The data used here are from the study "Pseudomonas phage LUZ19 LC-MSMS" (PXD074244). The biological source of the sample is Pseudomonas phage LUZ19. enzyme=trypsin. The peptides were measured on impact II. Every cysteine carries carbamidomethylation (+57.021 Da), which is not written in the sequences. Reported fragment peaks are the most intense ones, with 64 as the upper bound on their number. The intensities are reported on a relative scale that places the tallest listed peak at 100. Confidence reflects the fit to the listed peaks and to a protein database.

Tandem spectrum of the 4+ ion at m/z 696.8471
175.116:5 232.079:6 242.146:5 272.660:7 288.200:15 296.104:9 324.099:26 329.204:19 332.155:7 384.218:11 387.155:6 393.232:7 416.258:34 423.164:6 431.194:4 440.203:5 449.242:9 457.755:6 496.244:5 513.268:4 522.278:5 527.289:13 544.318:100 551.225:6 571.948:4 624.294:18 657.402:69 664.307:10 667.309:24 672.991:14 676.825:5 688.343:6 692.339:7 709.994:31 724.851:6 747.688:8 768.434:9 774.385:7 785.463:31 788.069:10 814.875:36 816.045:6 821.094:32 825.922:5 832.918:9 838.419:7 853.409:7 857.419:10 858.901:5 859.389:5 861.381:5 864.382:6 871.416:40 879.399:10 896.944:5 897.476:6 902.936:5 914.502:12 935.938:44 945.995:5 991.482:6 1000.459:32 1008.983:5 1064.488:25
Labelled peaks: y1 at 175.12, y2 at 288.20, y3 at 416.26, y4 at 544.32, y4²⁺ at 272.66, y5 at 657.40, y5²⁺ at 329.20, y6 at 785.46, y6²⁺ at 393.23, y7 at 914.50, y7²⁺ at 457.76, y11²⁺ at 676.83, y14²⁺ at 832.92, y15²⁺ at 896.94, b2 at 324.10, b3 at 423.16, b4 at 551.23, b5 at 664.31, b7 at 879.40, y4-NH3 at 527.29, y6-NH3 at 768.43, y7-NH3 at 897.48, y7-NH3²⁺ at 449.24, y8-NH3 at 1064.49, y10-H2O²⁺ at 624.29, y12-NH3²⁺ at 724.85, b7-H2O at 861.38, a2 at 296.10, prec-H2O⁴⁺ at 692.34, internal-QL at 242.15
Likeliest peptide: YCVQLSQIQAQISALEEQLQQIR with a potassium ion in place of a proton (+37.956 Da); the site is not settled
Estimated probability: 90%
Also possible: none
From protein: Keratin, type I cytoskeletal 10 (KRT10, P13645); Taxon: Homo sapiens; Observed mass: 2783.359 Da